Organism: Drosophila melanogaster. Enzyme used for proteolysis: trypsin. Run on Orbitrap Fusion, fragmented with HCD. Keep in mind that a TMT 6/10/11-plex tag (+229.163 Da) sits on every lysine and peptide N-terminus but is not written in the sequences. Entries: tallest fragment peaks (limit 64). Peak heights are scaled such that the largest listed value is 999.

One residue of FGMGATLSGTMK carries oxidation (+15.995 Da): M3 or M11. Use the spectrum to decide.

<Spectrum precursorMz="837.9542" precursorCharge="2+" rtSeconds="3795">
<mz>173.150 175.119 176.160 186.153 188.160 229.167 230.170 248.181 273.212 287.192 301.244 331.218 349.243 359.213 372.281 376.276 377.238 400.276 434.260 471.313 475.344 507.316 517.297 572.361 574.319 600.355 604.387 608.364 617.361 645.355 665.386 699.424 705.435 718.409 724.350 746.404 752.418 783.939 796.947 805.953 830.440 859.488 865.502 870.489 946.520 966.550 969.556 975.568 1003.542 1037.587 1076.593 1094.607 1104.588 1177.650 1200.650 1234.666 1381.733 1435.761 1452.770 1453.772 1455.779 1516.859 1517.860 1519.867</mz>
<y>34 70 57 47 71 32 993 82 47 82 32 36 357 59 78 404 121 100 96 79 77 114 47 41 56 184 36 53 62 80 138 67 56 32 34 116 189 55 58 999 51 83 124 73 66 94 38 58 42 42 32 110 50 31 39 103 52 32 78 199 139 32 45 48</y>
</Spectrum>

A fit to y4 at 665.386, y5 at 752.418 and y6 at 865.502 is obtained with M3 and not with M11. The site turns out to be M3: FGM(ox)GATLSGTMK.

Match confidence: 0.99
Marked peaks:
y1: 376.276
y2: 507.316
y3: 608.364
y4: 665.386
y5: 752.418
y6: 865.502
y7: 966.550
y8: 1037.587
y9: 1094.607
b1: 377.238
b2: 434.260
y9-H2O: 1076.593
y10-CH4SO: 1177.650
y11-CH4SO: 1234.666
b3-CH4SO: 517.297
b4-CH4SO: 574.319
b5-CH4SO: 645.355
b6-CH4SO: 746.404
b7-CH4SO: 859.488
b8-CH4SO: 946.520
b9-CH4SO: 1003.542
b10-CH4SO: 1104.588
a1: 349.243
precursor-CH4SO++: 805.953
cleaved tag: 230.170
Probably co-isolated: GIAEVGNVTEVK (2+, m/z 837.50): b2 400.276, b3 471.313, y2 475.344, b4 600.355, y3 604.387, b5 699.424, y4 705.435, b7 870.489, b8 969.556, y7 975.568